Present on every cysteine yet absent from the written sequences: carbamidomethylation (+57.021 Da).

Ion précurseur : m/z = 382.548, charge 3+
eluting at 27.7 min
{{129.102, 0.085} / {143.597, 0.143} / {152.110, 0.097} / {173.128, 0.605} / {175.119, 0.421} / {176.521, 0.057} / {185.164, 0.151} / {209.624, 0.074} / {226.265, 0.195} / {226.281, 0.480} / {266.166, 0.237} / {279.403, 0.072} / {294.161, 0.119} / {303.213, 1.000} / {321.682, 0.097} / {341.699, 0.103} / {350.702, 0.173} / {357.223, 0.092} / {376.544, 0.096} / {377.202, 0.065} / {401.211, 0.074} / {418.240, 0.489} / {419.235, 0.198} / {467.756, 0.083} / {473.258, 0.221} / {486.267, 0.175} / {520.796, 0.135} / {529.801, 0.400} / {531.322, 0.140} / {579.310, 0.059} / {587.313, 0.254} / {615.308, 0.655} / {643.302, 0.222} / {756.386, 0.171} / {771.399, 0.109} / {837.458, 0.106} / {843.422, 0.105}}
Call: SLREELDKR
ID confidence: confident, 99%
Other contenders: none found
Mods: none | Monoisotopic mass: 1144.6200 Da | Explained intensity: 71% | Backbone bonds with an ion: 8 of 8 | Protein: SAP domain-containing protein (CHLRE_15g635650v5, A0A0M5MUP5) | Location: 522-530 | Species: Chlamydomonas reinhardtii | Observed mass: 1144.622 Da
Explained peaks: 143.597 y2-NH3++ | 152.110 y2++ | 173.128 a2 | 175.119 y1 | 209.624 y3++ | 266.166 y4++ | 303.213 y2 | 321.682 y5-H2O++ | 357.223 b3 | 376.544 precursor-H2O+++ | 401.211 y3-NH3 | 418.240 y3 | 473.258 y7++ | 486.267 b4 | 520.796 y8-H2O++ | 529.801 y8++ | 531.322 y4 | 587.313 a5 | 615.308 b5 | 771.399 y6-H2O | 843.422 b7

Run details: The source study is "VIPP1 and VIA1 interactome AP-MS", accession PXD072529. Species listed for the study: Synechocystis sp. PCC 6803 and Chlamydomonas reinhardtii. The study identifies interaction partners of the chloroplast protein VIA1 and the thylakoid remodelling factor VIPP1, using FLAG and anti-VIPP1 co-immunoprecipitation with mass spectrometry in Chlamydomonas reinhardtii under standard and high light, in wild type and via1 backgrounds, with bead-only or untagged controls. A FLAG IP of a tagged VIA1 ortholog in Synechocystis sp. PCC 6803 tests conservation. Sample conditions: extract: co-immunoprecipitation eluate, in-gel trypsin digest. The proteins were cleaved with trypsin. Fragmentation used: HCD.